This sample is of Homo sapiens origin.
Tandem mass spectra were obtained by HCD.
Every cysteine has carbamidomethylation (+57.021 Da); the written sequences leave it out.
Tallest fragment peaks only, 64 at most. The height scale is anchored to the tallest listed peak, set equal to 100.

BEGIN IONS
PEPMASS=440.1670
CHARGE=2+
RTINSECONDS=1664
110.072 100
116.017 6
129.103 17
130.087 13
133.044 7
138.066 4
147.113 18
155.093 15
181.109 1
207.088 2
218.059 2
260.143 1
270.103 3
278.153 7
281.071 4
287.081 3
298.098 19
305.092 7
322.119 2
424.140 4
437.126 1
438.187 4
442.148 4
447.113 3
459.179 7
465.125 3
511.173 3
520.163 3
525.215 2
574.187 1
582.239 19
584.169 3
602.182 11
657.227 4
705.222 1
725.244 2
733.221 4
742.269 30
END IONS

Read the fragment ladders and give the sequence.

Precursor (2+) at m/z 440.1670: neutral mass 878.319 Da.

y series (read from the C-terminus; start 19.018, water plus a proton):
y1 147.113: +128.095 = K
y2 278.153: +131.040 = M
y3 438.187: +160.034 = C(+57.02)
y4 525.215: +87.028 = S
y5 582.239: +57.024 = G
y6 742.269: +160.030 = C(+57.02)
Gap from the last y ion to MH+: 137.06 = H

b ladder, starting at 1.007 for a proton, read from the N-terminus:
b2 298.098: +297.091 = tentatively C(+57.02) + H, order unknown
b4 442.148: +144.050 = tentatively G + S, order unknown
b5 602.182: +160.034 = C(+57.02)
b6 733.221: +131.039 = M
End of the b ladder to MH+ - H2O: 128.10 = K

The peptide assignment is HCGSCMK, for which the calculated mass is 878.320 Da.

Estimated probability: 0.99
Interpreted peaks:
mz,ion
110.07,immonium H
129.10,y1-H2O
130.09,y1-NH3
133.04,immonium C(cam)
147.11,y1
218.06,int CG
260.14,y2-H2O
270.10,a2
278.15,y2
287.08,int CGS-H2O
298.10,b2
305.09,int CGS
424.14,b4-H2O
438.19,y3
442.15,b4
465.13,int CGSC
525.22,y4
574.19,a5
582.24,y5
584.17,b5-H2O
602.18,b5
725.24,y6-NH3
733.22,b6
742.27,y6